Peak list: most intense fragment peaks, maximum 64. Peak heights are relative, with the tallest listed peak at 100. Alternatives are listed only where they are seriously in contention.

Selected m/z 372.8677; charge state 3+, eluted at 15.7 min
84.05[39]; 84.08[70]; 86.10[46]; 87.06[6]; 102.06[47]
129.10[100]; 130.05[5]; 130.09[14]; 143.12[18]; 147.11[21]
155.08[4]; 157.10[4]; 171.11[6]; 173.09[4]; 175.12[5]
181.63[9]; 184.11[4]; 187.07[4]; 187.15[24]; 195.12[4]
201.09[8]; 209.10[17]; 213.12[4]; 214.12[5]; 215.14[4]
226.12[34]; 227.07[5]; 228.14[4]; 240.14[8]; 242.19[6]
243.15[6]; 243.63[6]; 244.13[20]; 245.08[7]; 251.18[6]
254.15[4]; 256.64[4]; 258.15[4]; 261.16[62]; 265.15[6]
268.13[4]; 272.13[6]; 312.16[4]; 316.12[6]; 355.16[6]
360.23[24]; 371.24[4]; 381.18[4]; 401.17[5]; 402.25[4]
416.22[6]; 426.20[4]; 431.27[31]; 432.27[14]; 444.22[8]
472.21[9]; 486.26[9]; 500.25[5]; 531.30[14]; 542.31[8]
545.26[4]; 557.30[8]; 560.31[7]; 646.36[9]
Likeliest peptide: LKEDAEAVNK - almost certain, 99%
Chemical formula: C47H81N13O18 | Calculated mass: 1115.5823 Da | Order taken from the database: L1-K2
Fragment assignments: y1 (147.11), y2 (261.16), y3 (360.23), y4 (431.27), y5 (560.31), b2 (242.19), b3 (371.24), b4 (486.26), b4²⁺ (243.63), b5 (557.30), y1-H2O (129.10), y1-NH3 (130.09), y2-H2O (243.15), y2-NH3 (244.13), y5-H2O (542.31), internal AEA (272.13), internal EDA (316.12), internal KEDA (444.22), imm E-H2O (84.05), imm K-NH3 (84.08), imm L/I (86.10), imm N (87.06), imm E (102.06)

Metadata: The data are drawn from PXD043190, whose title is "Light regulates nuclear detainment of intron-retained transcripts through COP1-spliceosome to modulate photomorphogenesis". The sample was obtained from Arabidopsis thaliana. Cleaved with trypsin. Run on Orbitrap Fusion, fragmented with HCD.